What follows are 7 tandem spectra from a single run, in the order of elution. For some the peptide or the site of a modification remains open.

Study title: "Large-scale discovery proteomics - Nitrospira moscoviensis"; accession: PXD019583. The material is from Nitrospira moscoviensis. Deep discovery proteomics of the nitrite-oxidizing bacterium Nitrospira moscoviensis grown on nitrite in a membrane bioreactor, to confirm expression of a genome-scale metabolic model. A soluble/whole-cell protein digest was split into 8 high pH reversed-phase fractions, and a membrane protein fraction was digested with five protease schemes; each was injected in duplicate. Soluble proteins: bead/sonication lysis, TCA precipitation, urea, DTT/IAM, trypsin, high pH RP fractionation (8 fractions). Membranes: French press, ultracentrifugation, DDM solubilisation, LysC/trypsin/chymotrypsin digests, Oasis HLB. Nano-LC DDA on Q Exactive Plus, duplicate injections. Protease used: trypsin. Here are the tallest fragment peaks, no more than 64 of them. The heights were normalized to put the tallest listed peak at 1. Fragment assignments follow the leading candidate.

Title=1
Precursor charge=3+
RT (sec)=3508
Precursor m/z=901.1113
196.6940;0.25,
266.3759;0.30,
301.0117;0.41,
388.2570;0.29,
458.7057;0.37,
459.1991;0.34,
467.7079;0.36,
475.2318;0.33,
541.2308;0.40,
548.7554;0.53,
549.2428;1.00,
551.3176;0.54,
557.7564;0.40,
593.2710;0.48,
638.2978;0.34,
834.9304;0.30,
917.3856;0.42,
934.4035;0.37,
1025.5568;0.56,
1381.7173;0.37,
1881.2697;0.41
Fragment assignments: y3+ +LQK (388.2570) | y4+ +Y (551.3176) | y8+ (1025.5568) | b8+ (934.4035) | b8++ (467.7079) | b8-NH3+ (917.3856) | b8-H2O++ (458.7057) | b8-NH3++ (459.1991) | b10-H2O++ (557.7564) | b11-H2O++ (593.2710) | internal PFMVY (638.2978)
ID: QHQTHTSNPTAVGTGGTPFMVYLQK picked at isotope +1
Posterior probability: 0.60

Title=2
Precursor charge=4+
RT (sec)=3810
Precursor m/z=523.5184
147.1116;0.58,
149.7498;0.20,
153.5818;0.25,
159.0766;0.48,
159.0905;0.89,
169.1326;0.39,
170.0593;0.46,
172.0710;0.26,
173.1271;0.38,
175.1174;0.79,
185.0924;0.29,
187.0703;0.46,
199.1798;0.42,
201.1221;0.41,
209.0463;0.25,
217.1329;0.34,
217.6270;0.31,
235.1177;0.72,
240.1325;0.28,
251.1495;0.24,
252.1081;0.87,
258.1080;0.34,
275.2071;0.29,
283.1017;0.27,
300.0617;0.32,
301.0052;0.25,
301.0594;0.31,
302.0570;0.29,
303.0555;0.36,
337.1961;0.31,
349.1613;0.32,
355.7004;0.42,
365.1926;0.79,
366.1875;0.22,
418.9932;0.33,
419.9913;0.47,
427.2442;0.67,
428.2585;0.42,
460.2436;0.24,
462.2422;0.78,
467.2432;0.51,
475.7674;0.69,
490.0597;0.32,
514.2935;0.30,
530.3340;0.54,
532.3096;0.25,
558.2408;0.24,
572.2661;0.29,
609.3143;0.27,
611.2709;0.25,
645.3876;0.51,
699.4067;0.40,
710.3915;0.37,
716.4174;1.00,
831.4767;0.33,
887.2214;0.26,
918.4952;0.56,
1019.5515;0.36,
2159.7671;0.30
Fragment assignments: y1+ +K (147.1116) | y2+ +K (275.2071) | y4+ +EQ (532.3096) | y5+ +L (645.3876) | y6+ +W (831.4767) | y7+ +S (918.4952) | y8+ +T (1019.5515) | b3+ +GHG (252.1081) | b4+ +I (365.1926) | b5+ +P (462.2422) | b6+ +F (609.3143) | y4-H2O+ (514.2935) | a4+ (337.1961) | immonium W (159.0905)
ID: GHGIPFQGNYTSWLEQKK picked at isotope +1
Posterior probability: 0.90
Protein: Energy-dependent translational throttle protein EttA (yjjK, A0A0K2GK24) | Taxon: Nitrospira moscoviensis

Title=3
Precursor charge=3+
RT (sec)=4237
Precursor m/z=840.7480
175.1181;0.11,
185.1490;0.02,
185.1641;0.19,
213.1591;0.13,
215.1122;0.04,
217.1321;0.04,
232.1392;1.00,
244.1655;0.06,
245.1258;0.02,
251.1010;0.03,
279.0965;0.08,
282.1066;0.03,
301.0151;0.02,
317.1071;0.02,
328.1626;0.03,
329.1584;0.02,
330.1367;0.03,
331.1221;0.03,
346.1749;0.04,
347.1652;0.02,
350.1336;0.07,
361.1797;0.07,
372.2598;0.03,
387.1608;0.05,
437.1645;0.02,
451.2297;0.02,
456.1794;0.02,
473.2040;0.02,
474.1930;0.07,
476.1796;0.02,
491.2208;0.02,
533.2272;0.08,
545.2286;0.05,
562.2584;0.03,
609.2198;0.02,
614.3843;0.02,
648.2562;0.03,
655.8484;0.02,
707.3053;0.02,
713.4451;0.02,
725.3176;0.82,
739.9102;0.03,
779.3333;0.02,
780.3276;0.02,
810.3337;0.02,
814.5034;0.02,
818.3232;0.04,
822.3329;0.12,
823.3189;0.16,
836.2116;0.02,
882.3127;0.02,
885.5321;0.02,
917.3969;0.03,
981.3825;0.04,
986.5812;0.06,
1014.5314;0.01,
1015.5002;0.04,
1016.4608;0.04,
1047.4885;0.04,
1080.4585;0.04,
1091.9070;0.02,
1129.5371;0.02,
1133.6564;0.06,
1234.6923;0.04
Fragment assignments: y1+ +R (175.1181) | y3+ +GE (361.1797) | y5+ +GD (533.2272) | y6+ +N(+0.98) (648.2562) | y8+ +SM(+15.99) (882.3127) | y9+ +V (981.3825) | y10+ +V (1080.4585) | y19++ (1047.4885) | b2+ +VI (213.1591) | y8-CH4SO+ (818.3232) | y10-CH4SO+ (1016.4608) | y11-CH4SO+ (1129.5371) | a2+ (185.1641)
ID: VIVDPLSHEISHIVVSM(+15.99)N(+0.98)GDGER
Posterior probability: 0.90
Protein: Putative Quinol-cytochrome c reductase, FeS subunit, modulated with PRC-barrel (Modular protein) (NITMOv2_0734, A0A0K2G8A8) | Taxon: Nitrospira moscoviensis

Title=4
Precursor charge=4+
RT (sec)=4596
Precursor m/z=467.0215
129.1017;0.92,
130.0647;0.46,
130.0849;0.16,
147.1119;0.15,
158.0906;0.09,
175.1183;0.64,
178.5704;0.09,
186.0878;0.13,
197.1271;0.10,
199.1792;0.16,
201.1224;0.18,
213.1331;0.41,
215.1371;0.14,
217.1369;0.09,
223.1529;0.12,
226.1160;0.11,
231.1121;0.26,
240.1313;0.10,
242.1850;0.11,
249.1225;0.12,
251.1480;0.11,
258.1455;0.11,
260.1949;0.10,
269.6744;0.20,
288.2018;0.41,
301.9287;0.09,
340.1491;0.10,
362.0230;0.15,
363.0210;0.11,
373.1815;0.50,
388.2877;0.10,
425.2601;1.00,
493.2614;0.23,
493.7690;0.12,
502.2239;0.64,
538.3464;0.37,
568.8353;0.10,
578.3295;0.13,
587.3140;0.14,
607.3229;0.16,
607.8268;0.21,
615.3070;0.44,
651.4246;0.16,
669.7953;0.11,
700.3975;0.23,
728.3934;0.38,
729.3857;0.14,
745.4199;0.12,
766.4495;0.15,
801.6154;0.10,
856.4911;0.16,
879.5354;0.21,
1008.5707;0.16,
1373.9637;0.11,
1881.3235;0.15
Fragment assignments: y1+ +R (175.1183) | y2+ +I (288.2018) | y3+ +H (425.2601) | y3++ (213.1331) | y4+ +L (538.3464) | y4++ (269.6744) | y5+ +L (651.4246) | y6+ +D (766.4495) | y7+ +L (879.5354) | y8+ +E (1008.5707) | y9++ +K (568.8353) | b3+ +RTD (373.1815) | b4+ +E (502.2239) | b5+ +L (615.3070) | b6+ +L (728.3934) | b7+ +K (856.4911) | b8++ +E (493.2614) | b10++ +LD (607.3229) | y1-NH3+ (158.0906) | a5+ (587.3140) | a6+ (700.3975) | internal LH-CO (223.1529) | internal KE-H2O (240.1313) | internal LK (242.1850) | internal LH (251.1480) | internal KE (258.1455) | b10++ isotope (607.8268)
ID: RTDELLKELDLLHIR picked at isotope +1
Posterior probability: 0.99
Protein: Putative lipopolysaccharide transport protein B: ATP-binding component of ABC superfamily (lptB, A0A0K2G9P8) | Taxon: Nitrospira moscoviensis

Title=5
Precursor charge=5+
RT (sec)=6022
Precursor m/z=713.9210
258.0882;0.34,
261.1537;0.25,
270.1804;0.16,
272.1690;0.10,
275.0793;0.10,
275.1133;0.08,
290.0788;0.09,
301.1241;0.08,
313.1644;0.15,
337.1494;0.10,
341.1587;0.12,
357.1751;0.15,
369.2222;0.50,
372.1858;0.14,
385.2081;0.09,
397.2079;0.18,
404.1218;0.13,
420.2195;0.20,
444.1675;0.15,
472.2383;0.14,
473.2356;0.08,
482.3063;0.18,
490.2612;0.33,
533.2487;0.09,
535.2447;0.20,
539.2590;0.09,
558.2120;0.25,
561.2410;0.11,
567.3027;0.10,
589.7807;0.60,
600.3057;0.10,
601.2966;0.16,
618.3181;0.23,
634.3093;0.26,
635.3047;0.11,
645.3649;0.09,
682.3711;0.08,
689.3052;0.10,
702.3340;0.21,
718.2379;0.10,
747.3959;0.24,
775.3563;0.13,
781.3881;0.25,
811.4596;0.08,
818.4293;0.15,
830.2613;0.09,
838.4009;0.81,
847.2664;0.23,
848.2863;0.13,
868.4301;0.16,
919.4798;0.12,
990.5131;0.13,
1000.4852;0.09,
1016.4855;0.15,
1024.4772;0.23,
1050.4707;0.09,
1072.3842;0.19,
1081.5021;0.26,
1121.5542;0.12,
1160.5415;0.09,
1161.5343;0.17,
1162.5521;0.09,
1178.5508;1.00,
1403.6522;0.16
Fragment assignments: y2+ +NK (261.1537) | y4+ +TQ (490.2612) | y5+ +Q (618.3181) | y6+ +Y (781.3881) | y7+ +G (838.4009) | y8+ +W (1024.4772) | y9+ +G (1081.5021) | y10+ +P (1178.5508) | y10++ (589.7807) | y12+ +PQ (1403.6522) | y12++ (702.3340) | b3+ +GIV (270.1804) | b4+ +D (385.2081) | b5+ +S (472.2383) | b7+ +PI (682.3711) | b9+ +GE (868.4301) | y3-NH3+ (372.1858) | y4-NH3+ (473.2356) | y5-H2O+ (600.3057) | y5-NH3+ (601.2966) | y10-H2O+ (1160.5415) | y10-NH3+ (1161.5343) | internal PC(+57.02) (258.0882) | internal NC(+57.02) (275.0793) | internal C(+57.02)E (290.0788) | internal PGW (341.1587) | internal PIGE (397.2079) | internal NC(+57.02)E (404.1218) | internal PC(+57.02)W (444.1675) | internal PC(+57.02)WN (558.2120) | internal PGWGY (561.2410) | internal PGWGYQ (689.3052) | internal PC(+57.02)WNC(+57.02) (718.2379)
ID: GIVDSPIGEFTGAAPC(+57.02)WNC(+57.02)EPQPGWGYQTQNK picked at isotope +1
Posterior probability: 0.80
Alternative assignments: GIVDSPIGEFTGAAPC(+57.02)WN(+0.98)C(+57.02)EPQPGWGYQTQNK (confidence 0.05)
Protein: Uncharacterized protein (NITMOv2_1768, A0A0K2GB67) | Taxon: Nitrospira moscoviensis

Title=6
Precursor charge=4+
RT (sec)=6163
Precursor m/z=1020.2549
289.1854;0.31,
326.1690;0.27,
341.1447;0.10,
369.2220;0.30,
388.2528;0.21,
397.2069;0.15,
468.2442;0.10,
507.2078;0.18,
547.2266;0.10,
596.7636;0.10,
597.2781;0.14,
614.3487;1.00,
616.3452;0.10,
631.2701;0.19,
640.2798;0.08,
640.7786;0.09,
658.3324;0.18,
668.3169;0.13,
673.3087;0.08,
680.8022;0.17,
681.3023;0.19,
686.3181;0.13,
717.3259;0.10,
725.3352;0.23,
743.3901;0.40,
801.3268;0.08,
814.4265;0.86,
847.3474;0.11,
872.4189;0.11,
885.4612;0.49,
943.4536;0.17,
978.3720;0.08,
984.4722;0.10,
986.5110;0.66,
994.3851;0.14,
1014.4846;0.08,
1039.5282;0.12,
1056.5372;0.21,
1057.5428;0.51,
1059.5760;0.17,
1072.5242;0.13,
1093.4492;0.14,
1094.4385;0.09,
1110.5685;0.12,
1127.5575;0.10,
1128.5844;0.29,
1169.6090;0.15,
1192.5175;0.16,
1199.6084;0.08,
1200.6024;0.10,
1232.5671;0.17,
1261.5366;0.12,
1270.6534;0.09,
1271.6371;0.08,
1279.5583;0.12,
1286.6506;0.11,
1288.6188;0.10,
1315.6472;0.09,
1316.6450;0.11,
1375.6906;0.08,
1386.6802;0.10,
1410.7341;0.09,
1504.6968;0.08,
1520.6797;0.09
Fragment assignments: y3+ +AAK (289.1854) | y4+ +V (388.2528) | y6+ +PE (614.3487) | y7+ +E (743.3901) | y8+ +A (814.4265) | y9+ +A (885.4612) | y10+ +T (986.5110) | y11+ +A (1057.5428) | y12+ +A (1128.5844) | y13+ +A (1199.6084) | y14+ +S (1286.6506) | b4+ (507.2078) | b7+ +PDQ (847.3474) | b8+ +M(+15.99) (994.3851) | b9+ +V (1093.4492) | b10+ +V (1192.5175) | b11+ +S (1279.5583) | b14+ +VAA (1520.6797) | b24++ (1288.6188) | y11-H2O+ (1039.5282) | y12-H2O+ (1110.5685) | b11-H2O+ (1261.5366) | b26-H2O++ (1386.6802) | internal PEV (326.1690) | internal PDQ (341.1447) | internal PEVA (397.2069) | internal PEVAA (468.2442) | internal PDQM(+15.99)VV (686.3181) | y13+ isotope (1200.6024)
ID: YLDDPDQM(+15.99)VVSVAAPMSDAKLEALLTSAAATAAEPEVAAK picked at isotope +2
Posterior probability: 0.90
Protein: Large ribosomal subunit protein bL25 (rplY, A0A0K2G7Z5) | Taxon: Nitrospira moscoviensis

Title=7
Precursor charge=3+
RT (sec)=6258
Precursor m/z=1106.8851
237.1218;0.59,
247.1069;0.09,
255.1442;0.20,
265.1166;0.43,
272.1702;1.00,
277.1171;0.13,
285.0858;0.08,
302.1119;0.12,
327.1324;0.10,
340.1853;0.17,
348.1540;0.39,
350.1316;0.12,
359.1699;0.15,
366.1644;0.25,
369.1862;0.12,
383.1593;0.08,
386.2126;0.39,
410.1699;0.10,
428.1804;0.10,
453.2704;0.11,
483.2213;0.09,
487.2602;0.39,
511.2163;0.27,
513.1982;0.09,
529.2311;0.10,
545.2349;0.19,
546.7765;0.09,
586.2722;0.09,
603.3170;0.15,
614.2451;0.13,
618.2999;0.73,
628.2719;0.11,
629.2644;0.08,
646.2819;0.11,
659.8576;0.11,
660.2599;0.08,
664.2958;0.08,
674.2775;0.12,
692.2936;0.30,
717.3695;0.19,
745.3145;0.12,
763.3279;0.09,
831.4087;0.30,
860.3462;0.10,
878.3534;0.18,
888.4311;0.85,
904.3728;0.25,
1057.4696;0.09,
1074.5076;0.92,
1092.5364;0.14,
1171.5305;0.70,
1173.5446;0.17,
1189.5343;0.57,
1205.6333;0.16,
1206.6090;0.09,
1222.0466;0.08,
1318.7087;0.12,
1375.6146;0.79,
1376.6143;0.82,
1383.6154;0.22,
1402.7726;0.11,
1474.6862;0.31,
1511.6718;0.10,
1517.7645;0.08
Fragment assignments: y5+ (692.2936) | y7+ +PD (904.3728) | y10+ +PGL (1171.5305) | y10++ (586.2722) | y12+ +PD (1383.6154) | y14+ +GA (1511.6718) | b10+ (1092.5364) | b10++ (546.7765) | b11+ +L (1205.6333) | b11++ (603.3170) | b12+ +L (1318.7087) | b12++ (659.8576) | y5-H2O+ (674.2775) | y9-NH3+ (1057.4696) | y9-NH3++ (529.2311)
ID: VHPPVENTAFLLFEVIGAPDPGLPDSWEDR picked at isotope +1
Posterior probability: 0.90
Protein: Uncharacterized protein (NITMOv2_1432, A0A0K2GAE9) | Taxon: Nitrospira moscoviensis